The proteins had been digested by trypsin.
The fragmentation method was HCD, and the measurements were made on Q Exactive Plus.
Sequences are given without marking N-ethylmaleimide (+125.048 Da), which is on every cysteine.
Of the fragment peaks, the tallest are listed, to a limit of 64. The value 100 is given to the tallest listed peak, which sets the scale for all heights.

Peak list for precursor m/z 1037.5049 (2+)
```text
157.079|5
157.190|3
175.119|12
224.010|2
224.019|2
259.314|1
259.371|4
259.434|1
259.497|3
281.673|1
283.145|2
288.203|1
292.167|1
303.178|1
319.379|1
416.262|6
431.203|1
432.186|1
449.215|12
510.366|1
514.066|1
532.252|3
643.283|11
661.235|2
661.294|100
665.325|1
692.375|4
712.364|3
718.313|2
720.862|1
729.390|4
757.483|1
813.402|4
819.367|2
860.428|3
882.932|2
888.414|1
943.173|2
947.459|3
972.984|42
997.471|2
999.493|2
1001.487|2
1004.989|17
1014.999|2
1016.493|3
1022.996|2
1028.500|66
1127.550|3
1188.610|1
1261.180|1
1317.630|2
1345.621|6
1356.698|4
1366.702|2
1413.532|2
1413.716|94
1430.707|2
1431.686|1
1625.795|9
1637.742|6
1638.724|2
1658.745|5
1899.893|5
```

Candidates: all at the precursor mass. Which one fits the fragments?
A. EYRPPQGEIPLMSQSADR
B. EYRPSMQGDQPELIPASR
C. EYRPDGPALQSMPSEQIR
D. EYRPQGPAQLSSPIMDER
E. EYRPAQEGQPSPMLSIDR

Choice C (EYRPDGPALQSMPSEQIR). Number of matched b and y ions: 7 for A, 6 for B, 20 for C, 6 for D and 7 for E.

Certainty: 0.99
Assigned peaks: 175.12 = y1; 288.20 = y2; 416.26 = y3; 431.20 = b3-H2O; 432.19 = b3-NH3; 449.22 = b3; 532.25 = int(YRPD); 643.28 = b5-H2O; 661.29 = b5; 712.36 = y6-NH3; 718.31 = b6; 729.39 = y6; 813.40 = y15++; 860.43 = y7; 882.93 = y16-NH3++; 947.46 = y8; 972.98 = y17++; 999.49 = b9; 1028.50 = p-H2O++; 1127.55 = b10; 1188.61 = y10; 1317.63 = a12; 1345.62 = b12; 1356.70 = y12; 1413.72 = y13; 1625.80 = y15; 1658.75 = b15; 1899.89 = b17